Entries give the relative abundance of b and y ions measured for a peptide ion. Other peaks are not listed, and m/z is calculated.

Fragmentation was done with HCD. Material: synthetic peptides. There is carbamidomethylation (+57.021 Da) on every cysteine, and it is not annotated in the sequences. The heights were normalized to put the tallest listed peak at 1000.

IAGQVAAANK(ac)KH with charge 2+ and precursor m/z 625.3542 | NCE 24
156.08 [280](y1) 185.13 [150](b2) 370.21 [250](b4) 469.28 [360](b5) 504.78 [70](y9++)
533.29 [920](y10++) 540.31 [160](b6) 568.32 [90](y4) 568.81 [460](y11++) 611.35 [70](b7)
639.36 [220](y5) 710.39 [400](y6) 781.43 [1000](y7) 880.50 [390](y8) 966.54 [50](b10)
1065.58 [130](y10) 1094.63 [210](b11)

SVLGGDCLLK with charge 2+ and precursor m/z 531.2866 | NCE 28
147.11 [50](y1) 187.11 [530](b2) 260.20 [30](y2) 300.19 [80](b3) 357.21 [10](b4)
438.24 [460](y8++) 533.31 [50](y4) 648.34 [20](y5) 705.36 [170](y6) 762.38 [870](y7)
875.47 [1000](y8)

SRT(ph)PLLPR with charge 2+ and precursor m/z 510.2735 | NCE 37
175.12 [390](y1) 244.14 [100](b2) 272.17 [320](y2) 298.20 [90](y5++) 385.26 [150](y3)
425.15 [160](b3) 498.34 [70](y4) 595.39 [1000](y5) 635.29 [70](b5) 748.38 [50](b6)

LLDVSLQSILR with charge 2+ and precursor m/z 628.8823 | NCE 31
175.12 [80](y1) 227.18 [290](b2) 288.20 [60](y2) 342.20 [490](b3) 401.29 [30](y3)
441.27 [30](b4) 488.32 [140](y4) 528.30 [30](b5) 616.38 [230](y5) 729.46 [220](y6)
816.49 [840](y7) 915.56 [290](y8) 1030.59 [1000](y9) 1143.67 [90](y10)

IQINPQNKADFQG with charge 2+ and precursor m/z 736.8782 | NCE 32
204.10 [80](y2) 242.15 [1000](b2) 351.17 [30](y3) 355.23 [100](b3) 469.28 [80](b4)
502.74 [70](y9++) 504.29 [20](b9++) 561.80 [20](b10++) 635.33 [20](b11++) 665.33 [60](y6)
779.37 [80](y7) 1004.48 [410](y9) 1007.56 [70](b9) 1118.52 [120](y10) 1122.59 [70](b10)
1231.61 [90](y11) 1269.66 [40](b11)

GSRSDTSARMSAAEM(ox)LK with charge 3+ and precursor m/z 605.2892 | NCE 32
147.11 [393](y1) 260.20 [179](y2) 301.16 [36](b3) 407.23 [71](y3) 459.72 [71](b9++)
503.22 [286](b5) 604.27 [143](b6) 605.80 [357](y11++) 639.80 [286](b13++) 656.32 [179](y12++)
691.30 [107](b7) 704.32 [1000](b14++) 757.35 [36](y14++) 765.38 [36](y7) 777.84 [393](b15++)
834.38 [143](b16++)

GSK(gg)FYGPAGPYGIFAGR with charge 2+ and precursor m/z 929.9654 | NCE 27
175.12 [20](y1) 232.14 [70](y2) 303.18 [80](y3) 387.20 [200](b3) 450.25 [180](y4)
534.27 [200](b4) 563.33 [30](y5) 581.80 [10](y12++) 620.35 [80](y6) 663.34 [20](y13++)
697.33 [260](b5) 736.87 [10](y14++) 754.35 [160](b6) 783.41 [20](y7) 851.40 [20](b7)
857.94 [80](y15++) 880.47 [180](y8) 901.45 [30](y16++) 922.44 [80](b8) 937.49 [290](y9)
979.46 [70](b9) 1008.53 [40](y10) 1105.58 [610](y11) 1162.60 [1000](y12) 1239.58 [30](b11)
1296.60 [10](b12) 1325.66 [580](y13) 1409.68 [60](b13) 1472.73 [280](y14) 1556.75 [30](b14)
1627.79 [20](b15)

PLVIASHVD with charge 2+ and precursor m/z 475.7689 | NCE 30
211.14 [1000](b2) 233.11 [70](y2) 310.21 [360](b3) 359.72 [310](b7++) 370.17 [180](y3)
409.25 [50](b8++) 423.30 [50](b4) 457.20 [170](y4) 528.24 [330](y5) 581.37 [50](b6)
641.33 [560](y6) 718.42 [110](b7) 740.39 [860](y7) 853.48 [250](y8)

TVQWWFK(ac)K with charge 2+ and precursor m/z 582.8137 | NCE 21
147.11 [150](y1) 201.12 [580](b2) 317.22 [110](y2) 325.69 [20](y4++) 329.18 [390](b3)
464.29 [220](y3) 482.76 [1000](y6++) 515.26 [130](b4) 532.29 [70](y7++) 650.37 [370](y4)
701.34 [50](b5) 836.45 [700](y5) 848.41 [20](b6) 964.50 [960](y6) 1018.51 [70](b7)